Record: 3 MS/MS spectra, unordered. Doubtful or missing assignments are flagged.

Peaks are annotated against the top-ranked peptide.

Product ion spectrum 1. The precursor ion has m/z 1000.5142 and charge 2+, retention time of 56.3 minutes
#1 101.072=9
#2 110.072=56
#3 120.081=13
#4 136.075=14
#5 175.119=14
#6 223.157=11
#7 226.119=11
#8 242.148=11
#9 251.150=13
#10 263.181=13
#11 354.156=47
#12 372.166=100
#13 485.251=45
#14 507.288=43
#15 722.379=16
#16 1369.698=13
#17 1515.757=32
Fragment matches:
101.072 imm. Q
110.072 imm. H
120.081 imm. F
136.075 imm. Y
223.157 internal-HI-CO
242.148 internal-QL
251.150 internal-HI
263.181 y2-H2O
354.156 b3-H2O
372.166 b3
485.251 b4
507.288 y4
722.379 y7
Suggested sequence: SFHIFYQLIEGASPEQK[Label:13C(6)]
Reliability: very likely
Elemental formula: C87[13C]6H136N22O27
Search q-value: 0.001
Protein match: Unconventional myosin-Ie (Myo1e, E9Q634)
Protein positions: 208-224
Species: Mus musculus
Neutral mass: 1999.014 Da

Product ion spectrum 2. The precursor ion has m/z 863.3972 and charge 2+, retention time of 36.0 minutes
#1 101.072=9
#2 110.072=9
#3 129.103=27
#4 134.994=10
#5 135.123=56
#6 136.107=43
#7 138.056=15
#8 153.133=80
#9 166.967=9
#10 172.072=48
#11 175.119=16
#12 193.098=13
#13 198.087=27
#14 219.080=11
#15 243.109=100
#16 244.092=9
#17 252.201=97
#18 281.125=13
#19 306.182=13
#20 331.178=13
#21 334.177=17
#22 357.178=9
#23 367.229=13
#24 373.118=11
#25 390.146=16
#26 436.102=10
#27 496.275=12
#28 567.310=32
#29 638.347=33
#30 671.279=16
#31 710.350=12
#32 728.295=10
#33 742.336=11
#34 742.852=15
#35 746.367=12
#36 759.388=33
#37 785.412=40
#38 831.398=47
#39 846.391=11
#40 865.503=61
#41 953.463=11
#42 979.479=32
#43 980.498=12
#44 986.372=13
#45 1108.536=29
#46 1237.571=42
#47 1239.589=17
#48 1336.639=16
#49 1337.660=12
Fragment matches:
110.072 imm. H
135.123 y1-H2O
136.107 y1-NH3
153.133 y1
172.072 b2
219.080 internal-AM[Oxidation]
243.109 b3
252.201 y2
367.229 y3
373.118 b4-NH3
390.146 b4
496.275 y4
567.310 y5
638.347 y6
671.279 b13-H2O²⁺
710.350 y13-CH4SO²⁺
742.336 y13²⁺
785.412 y7
831.398 precursor-CH4SO²⁺
1108.536 y10
1237.571 y11
1336.639 y12
Suggested sequence: GNAM[Oxidation]VEEGHFAAEDVK[Label:13C(6)]
Reliability: near certain
Elemental formula: C66[13C]6H110N20O27S
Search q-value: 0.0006
Protein match: Spectrin alpha chain, non-erythrocytic 1 (Sptan1, P16546)
Protein positions: 847-862
Species: Mus musculus
Neutral mass: 1724.780 Da

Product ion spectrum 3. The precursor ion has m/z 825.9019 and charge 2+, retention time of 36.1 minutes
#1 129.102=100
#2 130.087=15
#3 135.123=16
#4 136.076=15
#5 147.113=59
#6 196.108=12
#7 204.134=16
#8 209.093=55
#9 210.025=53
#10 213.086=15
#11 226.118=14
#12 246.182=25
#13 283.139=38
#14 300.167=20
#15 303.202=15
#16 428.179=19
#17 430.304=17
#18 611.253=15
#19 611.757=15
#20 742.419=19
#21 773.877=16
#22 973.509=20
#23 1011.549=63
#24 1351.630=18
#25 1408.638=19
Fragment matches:
129.102 y1-H2O
130.087 y1-NH3
136.076 imm. Y
147.113 y1
226.118 b2-NH3
246.182 y2
283.139 b3-NH3
300.167 b3
430.304 y4
611.253 b10²⁺
611.757 b10²⁺ isotope
1351.630 y11
1408.638 y12
Suggested sequence: NKGE[Carbamidomethyl]YEEAQDAIVK
Reliability: long shot
Alternative assignments: NKGEYEE[Carbamidomethyl]AQDAIVK [long shot]; NKGEYE[Carbamidomethyl]EAQDAIVK [long shot]
Positional isomers that this scan does not fully resolve.
Neutral mass: 1649.789 Da

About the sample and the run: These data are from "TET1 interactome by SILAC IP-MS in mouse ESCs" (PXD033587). Sample species: Mus musculus. The study asks whether TET1 has catalytic activity-independent functions at bivalent genes in mouse embryonic stem cells by mapping its protein interactome. FLAG-tagged TET1 immunoprecipitates were compared with empty-vector immunoprecipitates by SILAC, in two label-swapped biological replicates. FLAG immunoprecipitation, SDS elution, SDS-PAGE with 5-7 gel slices per lane, trypsin digestion; nano reverse-phase C18 LC, LTQ-Orbitrap Velos with CID; SILAC light versus heavy (Lys6 or Lys8/Arg10) label swap. Experimental condition: material: embryonic stem cells; silac mix: Tet1 FLAG IP (light) vs empty vector IP (heavy). The protein sample was treated with trypsin for digestion. The instrument in this experiment was LTQ Orbitrap Velos; ions were fragmented by HCD.